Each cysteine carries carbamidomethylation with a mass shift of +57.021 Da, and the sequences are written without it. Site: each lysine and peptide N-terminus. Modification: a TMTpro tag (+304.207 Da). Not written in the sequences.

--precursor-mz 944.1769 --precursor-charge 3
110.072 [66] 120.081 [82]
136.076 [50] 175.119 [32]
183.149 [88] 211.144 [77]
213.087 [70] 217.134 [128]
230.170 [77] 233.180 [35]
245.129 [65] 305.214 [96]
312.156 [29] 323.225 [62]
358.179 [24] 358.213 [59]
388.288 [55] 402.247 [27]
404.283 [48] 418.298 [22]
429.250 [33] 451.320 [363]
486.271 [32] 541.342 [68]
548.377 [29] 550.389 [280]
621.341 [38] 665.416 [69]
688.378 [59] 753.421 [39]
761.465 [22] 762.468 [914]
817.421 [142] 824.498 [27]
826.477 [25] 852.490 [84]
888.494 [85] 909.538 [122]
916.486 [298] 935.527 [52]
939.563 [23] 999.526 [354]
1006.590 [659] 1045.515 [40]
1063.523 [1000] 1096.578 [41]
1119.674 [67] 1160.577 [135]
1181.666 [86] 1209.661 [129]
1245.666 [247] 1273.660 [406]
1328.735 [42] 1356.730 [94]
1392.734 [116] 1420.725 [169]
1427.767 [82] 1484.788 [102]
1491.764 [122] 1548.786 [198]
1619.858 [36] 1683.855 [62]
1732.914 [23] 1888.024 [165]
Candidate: VHM[+15.9949]EVM[+15.9949]PLFAGYLPFPDVK, probability 99%
Formula: C121[13C]14H206N24[15N]4O33S2 | Calculated monoisotopic mass: 2829.5095 Da | Mass error: -0.2 ppm | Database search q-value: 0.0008 | Species: Python bivittatus | Precursor neutral mass: 2829.509 Da | Order taken from the database: none
Fragment assignments:
- 451.320: y1
- 550.389: y2
- 665.416: y3
- 762.468: y4
- 909.538: y5
- 1006.590: y6
- 1119.674: y7
- 404.283: b1
- 541.342: b2
- 688.378: b3
- 817.421: b4
- 916.486: b5
- 1063.523: b6
- 1160.577: b7
- 1273.660: b8
- 1420.725: b9
- 1491.764: b10
- 1548.786: b11
- 753.421: b4-CH4SO
- 852.490: b5-CH4SO
- 999.526: b6-CH4SO
- 1045.515: b6-H2O
- 1096.578: b7-CH4SO
- 1209.661: b8-CH4SO
- 1356.730: b9-CH4SO
- 1427.767: b10-CH4SO
- 1484.788: b11-CH4SO
- 888.494: a5
- 1245.666: a8
- 1392.734: a9
- 183.149: PL-CO internal
- 211.144: PL internal
- 213.087: PD internal
- 217.134: PF-CO internal
- 245.129: PF internal
- 312.156: PDV internal
- 358.179: M[+15.9949]PL internal
- 358.213: PLF internal
- 429.250: PLFA internal
- 486.271: PLFAG internal
- 110.072: immonium H
- 120.081: immonium F
- 136.076: immonium Y
- 305.214: tag ion

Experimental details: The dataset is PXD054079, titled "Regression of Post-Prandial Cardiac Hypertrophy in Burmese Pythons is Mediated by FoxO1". Organism of origin: Python bivittatus. Recorded for this sample: material: heart ventricle tissue; mixed: pooled feeding timepoints (TMT multiplex). Proteolysis: trypsin. Acquired on Q Exactive HF-X. Note that fragments of known charge are reported as if singly charged.